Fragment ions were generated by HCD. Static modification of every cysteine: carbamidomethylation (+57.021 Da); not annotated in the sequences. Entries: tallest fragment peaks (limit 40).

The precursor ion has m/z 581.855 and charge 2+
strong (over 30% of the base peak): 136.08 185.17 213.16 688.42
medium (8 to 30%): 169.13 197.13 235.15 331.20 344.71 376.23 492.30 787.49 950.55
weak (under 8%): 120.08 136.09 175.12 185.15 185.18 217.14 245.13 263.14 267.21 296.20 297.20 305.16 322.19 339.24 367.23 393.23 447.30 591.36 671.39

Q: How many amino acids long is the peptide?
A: Length: 10 residues.

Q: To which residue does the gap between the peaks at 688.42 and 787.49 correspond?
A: A gap of 99.07 fits valine (V), residue mass 99.07.

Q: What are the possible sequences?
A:
#1 LVYVPVVAFR (confidence 99%)

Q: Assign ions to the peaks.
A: 120.08 immonium F, 136.08 immonium Y, 169.13 internal VP-CO, 175.12 y1, 185.17 a2, 197.13 internal VP, 213.16 b2, 235.15 internal VY-CO, 263.14 internal VY, 296.20 internal VPV, 305.16 y2-NH3, 322.19 y2, 344.71 y6 2+, 367.23 internal PVVA, 376.23 b3, 393.23 y3, 492.30 y4, 591.36 y5, 671.39 y6-NH3, 688.42 y6, 787.49 y7, 950.55 y8

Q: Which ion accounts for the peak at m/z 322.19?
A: The peak at m/z 322.19 is y2: the last 2 residues (FR), charge 1+.

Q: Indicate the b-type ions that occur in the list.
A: b2 and b3.